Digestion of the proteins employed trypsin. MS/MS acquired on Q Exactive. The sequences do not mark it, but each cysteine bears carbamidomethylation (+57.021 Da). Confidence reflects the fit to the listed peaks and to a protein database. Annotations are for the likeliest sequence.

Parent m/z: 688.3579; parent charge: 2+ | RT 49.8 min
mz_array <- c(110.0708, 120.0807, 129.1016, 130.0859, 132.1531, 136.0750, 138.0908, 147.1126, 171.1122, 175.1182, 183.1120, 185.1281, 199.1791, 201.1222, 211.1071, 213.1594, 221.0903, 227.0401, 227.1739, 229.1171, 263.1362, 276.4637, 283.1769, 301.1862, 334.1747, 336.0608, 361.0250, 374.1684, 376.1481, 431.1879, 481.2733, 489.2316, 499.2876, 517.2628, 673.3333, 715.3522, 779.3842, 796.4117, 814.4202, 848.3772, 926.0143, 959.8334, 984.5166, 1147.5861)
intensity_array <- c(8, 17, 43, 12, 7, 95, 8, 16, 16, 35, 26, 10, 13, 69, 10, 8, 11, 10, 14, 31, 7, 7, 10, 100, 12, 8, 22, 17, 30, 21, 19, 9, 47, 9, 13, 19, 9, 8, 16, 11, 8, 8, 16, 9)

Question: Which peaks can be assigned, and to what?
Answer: 301.1862 [y3], 136.0750 [immonium Y], 201.1222 [a2], 499.2876 [y5], 129.1016 [y1-H2O], 229.1171 [b2], 431.1879 [b4-H2O], 715.3522 [y7], 481.2733 [y5-H2O], 374.1684 [b3-H2O], 814.4202 [y8], 147.1126 [y1], 171.1122 [int. GL], 984.5166 [y10], 334.1747 [int. YGL], 130.0859 [y1-NH3], 221.0903 [int. YG], 211.1071 [b2-H2O], 1147.5861 [y11], 796.4117 [y8-H2O], 213.1594 [int. LV], 263.1362 [int. VY]

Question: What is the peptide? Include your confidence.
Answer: EVYGLVTDPTPGK (prob. 99%)